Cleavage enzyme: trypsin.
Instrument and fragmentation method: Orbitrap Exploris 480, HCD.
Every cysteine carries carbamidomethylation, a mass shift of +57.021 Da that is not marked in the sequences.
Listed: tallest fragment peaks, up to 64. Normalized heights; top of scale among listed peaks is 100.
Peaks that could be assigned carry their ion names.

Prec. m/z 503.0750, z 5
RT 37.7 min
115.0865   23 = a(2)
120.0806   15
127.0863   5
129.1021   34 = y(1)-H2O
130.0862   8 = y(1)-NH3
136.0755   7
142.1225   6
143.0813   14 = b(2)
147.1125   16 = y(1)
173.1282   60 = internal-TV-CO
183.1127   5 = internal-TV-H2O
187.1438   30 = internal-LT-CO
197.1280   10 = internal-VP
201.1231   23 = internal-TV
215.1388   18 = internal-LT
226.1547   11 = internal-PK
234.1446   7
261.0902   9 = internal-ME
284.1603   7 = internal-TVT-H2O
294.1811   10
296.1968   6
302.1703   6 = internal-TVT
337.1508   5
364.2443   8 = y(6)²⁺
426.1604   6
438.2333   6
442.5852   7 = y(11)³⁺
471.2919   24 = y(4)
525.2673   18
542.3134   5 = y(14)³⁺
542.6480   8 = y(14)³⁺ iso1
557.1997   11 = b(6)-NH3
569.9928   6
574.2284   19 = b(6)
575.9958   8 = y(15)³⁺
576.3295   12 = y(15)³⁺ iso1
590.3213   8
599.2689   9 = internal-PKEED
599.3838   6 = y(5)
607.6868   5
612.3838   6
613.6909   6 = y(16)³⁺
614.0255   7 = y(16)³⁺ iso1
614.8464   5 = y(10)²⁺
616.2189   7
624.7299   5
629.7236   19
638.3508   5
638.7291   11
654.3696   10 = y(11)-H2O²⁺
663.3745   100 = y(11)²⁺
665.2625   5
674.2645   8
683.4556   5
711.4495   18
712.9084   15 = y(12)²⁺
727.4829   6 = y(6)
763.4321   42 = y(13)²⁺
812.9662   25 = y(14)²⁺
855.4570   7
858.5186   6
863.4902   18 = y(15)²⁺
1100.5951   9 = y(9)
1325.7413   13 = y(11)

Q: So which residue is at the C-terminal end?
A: Lysine, written K.

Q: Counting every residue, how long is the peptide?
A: 23 residues.

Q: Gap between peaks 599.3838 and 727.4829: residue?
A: Between the peaks lies a gap of 128.0991, matching lysine (K), for which the residue mass is 128.0950.

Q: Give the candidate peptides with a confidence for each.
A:
1. AAMENGVLTVTVPKEEDKKPQVK | 99%